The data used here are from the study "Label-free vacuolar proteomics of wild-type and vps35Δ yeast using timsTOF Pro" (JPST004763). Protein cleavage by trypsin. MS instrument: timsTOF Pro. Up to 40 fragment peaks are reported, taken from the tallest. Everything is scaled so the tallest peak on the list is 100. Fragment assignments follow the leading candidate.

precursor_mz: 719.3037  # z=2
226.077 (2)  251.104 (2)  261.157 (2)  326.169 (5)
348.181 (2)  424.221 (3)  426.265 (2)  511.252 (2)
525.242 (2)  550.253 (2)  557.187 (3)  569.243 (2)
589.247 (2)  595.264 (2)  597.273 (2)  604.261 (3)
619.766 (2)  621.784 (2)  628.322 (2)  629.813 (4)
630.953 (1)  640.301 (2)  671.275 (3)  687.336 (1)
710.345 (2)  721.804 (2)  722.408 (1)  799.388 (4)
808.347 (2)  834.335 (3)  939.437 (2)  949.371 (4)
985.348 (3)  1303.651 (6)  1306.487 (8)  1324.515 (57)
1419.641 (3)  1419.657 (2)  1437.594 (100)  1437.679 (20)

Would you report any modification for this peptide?
Yes, modified as follows: carbamidomethylation on C7.

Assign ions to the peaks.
[(261.157, "y2"), (424.221, "y3"), (511.252, "y4"), (671.275, "y5"), (834.335, "y6"), (949.371, "y7"), (1324.515, "y10"), (326.169, "b3"), (604.261, "b5"), (1306.487, "y10-H2O"), (1437.594, "prec"), (557.187, "internal DYDY")]

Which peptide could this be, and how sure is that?
LPDYDYC[+57.0215]SYNK
Reliability: very high